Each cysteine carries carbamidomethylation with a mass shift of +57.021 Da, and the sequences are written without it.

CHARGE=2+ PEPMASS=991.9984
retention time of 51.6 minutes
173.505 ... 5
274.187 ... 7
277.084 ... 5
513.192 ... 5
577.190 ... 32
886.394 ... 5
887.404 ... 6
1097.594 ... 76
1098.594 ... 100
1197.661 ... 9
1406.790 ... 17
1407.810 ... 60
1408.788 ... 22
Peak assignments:
- y2, 274.187
- y10, 1097.594
- y13, 1406.790
- b2, 277.084
- b5, 577.190
- b8, 886.394
- b5-CH4SO, 513.192
- y10 isotope, 1098.594
Best candidate: M(+15.99)EDNAPLVPEGAQVIEVR, probability 60%

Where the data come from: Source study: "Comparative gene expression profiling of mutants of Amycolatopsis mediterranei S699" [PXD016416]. Sample: Amycolatopsis mediterranei S699. Proteome profiling compares wild type Amycolatopsis mediterranei S699 with the mutant DCO#34, which produces 24-desmethylrifamycin B, at 42 h and 96 h of growth to study how rifamycin and its analog are made. A strain that does not produce the analog serves as negative control. Sample details: material: cells. The digesting enzyme was trypsin. Data were collected on Q Exactive.